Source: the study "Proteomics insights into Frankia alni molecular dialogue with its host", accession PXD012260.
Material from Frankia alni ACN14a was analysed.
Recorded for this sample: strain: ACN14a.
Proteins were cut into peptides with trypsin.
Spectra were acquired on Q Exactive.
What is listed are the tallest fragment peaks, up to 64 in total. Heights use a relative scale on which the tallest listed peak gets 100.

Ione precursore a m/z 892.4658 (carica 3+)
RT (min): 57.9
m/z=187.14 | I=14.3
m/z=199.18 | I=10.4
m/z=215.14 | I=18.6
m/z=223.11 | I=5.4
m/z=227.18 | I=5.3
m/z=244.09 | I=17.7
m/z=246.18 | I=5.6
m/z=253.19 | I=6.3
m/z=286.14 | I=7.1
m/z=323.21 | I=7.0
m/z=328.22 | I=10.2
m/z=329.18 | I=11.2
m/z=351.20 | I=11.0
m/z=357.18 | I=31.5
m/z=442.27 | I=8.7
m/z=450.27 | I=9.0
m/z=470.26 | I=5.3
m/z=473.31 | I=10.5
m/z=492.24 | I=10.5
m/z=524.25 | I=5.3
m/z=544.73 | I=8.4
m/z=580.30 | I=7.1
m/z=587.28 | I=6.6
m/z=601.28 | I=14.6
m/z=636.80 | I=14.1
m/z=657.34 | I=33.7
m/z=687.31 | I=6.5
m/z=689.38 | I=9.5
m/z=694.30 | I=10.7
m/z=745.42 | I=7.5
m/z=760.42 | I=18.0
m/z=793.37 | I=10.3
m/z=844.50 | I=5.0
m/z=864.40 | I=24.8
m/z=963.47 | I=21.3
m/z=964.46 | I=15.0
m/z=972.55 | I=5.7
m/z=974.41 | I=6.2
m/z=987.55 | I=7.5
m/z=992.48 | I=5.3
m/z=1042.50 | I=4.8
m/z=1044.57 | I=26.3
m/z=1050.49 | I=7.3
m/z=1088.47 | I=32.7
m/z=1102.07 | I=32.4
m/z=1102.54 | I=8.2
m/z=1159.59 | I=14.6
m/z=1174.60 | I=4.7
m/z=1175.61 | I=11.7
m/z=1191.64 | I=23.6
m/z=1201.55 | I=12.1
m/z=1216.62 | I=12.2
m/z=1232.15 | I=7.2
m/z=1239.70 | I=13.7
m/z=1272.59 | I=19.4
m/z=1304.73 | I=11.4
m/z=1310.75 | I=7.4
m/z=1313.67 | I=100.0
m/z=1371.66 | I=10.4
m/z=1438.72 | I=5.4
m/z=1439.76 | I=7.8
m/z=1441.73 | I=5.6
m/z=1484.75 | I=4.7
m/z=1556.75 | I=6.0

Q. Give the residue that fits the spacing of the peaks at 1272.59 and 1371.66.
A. A gap of 99.07 fits valine (V), residue mass 99.07.

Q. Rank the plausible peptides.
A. {"SVEHAYSAEGGLAVLFGNLATDGAVVK": "90%"}

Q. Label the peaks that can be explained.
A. int EGG 244.09, y2 246.18, y3-NH3 328.22, int EGGL 357.18, y5 473.31, b5 524.25, b11 2+ 544.73, b12 2+ 601.28, b13 2+ 636.80, b6 687.31, y7 689.38, y8 760.42, y10 987.55, y11 1044.57, b11 1088.47, y12-NH3 1174.60, y12 1191.64, b12 1201.55, b13 1272.59, y13 1304.73, b14 1371.66, b15 1484.75

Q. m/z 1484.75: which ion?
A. m/z 1484.75 represents b15, namely the first 15 residues (SVEHAYSAEGGLAVL), charge 1+.

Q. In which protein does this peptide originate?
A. Dihydroxy-acid dehydratase (ilvD, Q0RAS3), residues 400 to 426.

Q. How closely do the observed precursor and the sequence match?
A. The calculated m/z equals 892.4607; accordingly, the error equals +5.7 ppm.